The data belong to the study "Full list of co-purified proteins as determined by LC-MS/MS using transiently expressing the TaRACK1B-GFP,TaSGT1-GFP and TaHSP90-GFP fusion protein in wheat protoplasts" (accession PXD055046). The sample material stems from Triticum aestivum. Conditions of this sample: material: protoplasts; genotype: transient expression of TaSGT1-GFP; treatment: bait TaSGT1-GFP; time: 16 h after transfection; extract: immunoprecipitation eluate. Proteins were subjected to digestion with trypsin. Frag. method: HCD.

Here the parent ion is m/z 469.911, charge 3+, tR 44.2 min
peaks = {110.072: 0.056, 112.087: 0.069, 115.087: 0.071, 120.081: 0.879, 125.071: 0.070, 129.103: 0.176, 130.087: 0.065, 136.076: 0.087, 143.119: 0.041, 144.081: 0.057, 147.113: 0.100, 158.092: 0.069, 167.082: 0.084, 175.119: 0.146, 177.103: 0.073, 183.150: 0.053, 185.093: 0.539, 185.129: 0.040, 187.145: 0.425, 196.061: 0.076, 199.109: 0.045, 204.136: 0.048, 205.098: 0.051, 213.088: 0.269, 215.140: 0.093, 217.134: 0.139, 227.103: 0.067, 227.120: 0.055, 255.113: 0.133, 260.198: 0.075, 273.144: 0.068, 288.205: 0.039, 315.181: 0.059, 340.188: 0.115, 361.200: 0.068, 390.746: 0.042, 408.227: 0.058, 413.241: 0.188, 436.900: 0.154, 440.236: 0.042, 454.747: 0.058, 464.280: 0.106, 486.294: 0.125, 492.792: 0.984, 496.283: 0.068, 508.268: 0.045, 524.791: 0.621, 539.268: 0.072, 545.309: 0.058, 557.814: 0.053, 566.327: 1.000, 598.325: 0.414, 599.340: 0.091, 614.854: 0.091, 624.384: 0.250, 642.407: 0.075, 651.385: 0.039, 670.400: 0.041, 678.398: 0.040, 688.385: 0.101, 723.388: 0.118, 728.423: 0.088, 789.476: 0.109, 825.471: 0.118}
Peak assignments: 112.087: Imm-R-NH3; 120.081: Imm-F; 158.092: y1-NH3; 175.119: y1; 185.093: a2; 213.088: b2; 315.181: y3-CH4SO; 361.200: int. GFR; 464.280: y8-CH4SO 2+; 492.792: y9-CH4SO 2+; 496.283: y8 2+; 508.268: int. FGFR; 524.791: y9 2+; 566.327: y10-CH4SO 2+; 598.325: y10 2+; 624.384: y6-CH4SO; 688.385: y6
Top hit: DPFGFRPLVM[Oxidation]GR
Probability correct: 0.90
Other possibilities: nothing close
Formula: C64H98N18O16S | Calculated mass: 1406.7129 Da | Explained intensity: 58% | Bonds covered: 5 of 11 | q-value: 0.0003 | Stretches of unproven order: D1-P2, F5-R6, P7-G11